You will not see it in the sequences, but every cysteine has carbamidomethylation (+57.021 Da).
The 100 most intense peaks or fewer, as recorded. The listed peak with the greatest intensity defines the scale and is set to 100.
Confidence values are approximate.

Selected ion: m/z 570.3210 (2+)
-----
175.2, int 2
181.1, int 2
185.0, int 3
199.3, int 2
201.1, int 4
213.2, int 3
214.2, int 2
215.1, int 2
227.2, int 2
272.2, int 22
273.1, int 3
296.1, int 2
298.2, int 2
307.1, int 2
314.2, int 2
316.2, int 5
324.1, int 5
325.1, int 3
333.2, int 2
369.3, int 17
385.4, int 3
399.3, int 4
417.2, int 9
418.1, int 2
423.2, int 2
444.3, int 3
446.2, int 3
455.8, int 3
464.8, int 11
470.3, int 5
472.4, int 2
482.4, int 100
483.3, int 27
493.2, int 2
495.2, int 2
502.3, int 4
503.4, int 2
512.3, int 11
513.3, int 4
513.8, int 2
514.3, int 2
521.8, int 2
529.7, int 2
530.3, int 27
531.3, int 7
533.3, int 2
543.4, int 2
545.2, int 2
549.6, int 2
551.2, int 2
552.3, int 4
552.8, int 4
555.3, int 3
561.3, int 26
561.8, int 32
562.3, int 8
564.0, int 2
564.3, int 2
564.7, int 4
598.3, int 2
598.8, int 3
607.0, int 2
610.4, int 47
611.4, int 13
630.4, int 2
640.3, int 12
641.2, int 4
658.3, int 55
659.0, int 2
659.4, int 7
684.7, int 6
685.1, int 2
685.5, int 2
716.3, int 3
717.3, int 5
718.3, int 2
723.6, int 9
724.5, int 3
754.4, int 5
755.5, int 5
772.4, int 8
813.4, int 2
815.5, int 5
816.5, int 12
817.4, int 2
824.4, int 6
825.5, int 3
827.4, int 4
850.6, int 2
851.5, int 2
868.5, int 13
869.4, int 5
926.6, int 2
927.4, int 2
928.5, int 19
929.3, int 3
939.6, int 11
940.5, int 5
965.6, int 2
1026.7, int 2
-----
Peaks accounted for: 175.2 [y1], 201.1 [b2], 272.2 [y2], 298.2 [b3-H2O], 316.2 [b3], 385.4 [y3], 399.3 [b4-H2O], 417.2 [b4], 418.1 [b4 isotope], 470.3 [y8 2+], 482.4 [y4], 483.3 [y4 isotope], 502.3 [a5], 512.3 [b5-H2O], 513.3 [b5-H2O isotope], 530.3 [b5], 531.3 [b5 isotope], 561.8 [precursor-H2O 2+], 610.4 [y5], 611.4 [y5 isotope], 640.3 [b6-H2O], 641.2 [b6-H2O isotope], 658.3 [b6], 723.6 [y6], 724.5 [y6 isotope], 755.5 [b7], 824.4 [y7], 825.5 [y7 isotope], 868.5 [b8], 869.4 [b8 isotope], 939.6 [y8], 940.5 [y8 isotope]
Plausible peptides:
1. LSDTLQPLPR, probability 99%
PTMs: none; Elemental formula: C50H86N14O16; Error: -6.3 ppm; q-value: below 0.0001; Measured neutral mass: 1138.627 Da

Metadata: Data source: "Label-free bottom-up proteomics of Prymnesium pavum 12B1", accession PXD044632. The biological material was derived from Prymnesium parvum. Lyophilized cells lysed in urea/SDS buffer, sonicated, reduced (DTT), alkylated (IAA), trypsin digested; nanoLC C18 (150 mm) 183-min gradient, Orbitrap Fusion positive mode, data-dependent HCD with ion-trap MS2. Sample conditions: strain: 12B1; material: lyophilized cell pellet; extract: tryptic peptides (urea/SDS lysate). The protease used was trypsin. The peptide ions were fragmented by CID; the mass spectrometer was Orbitrap Fusion. Low-resolution MS/MS; allow 0.5 m/z on fragment masses.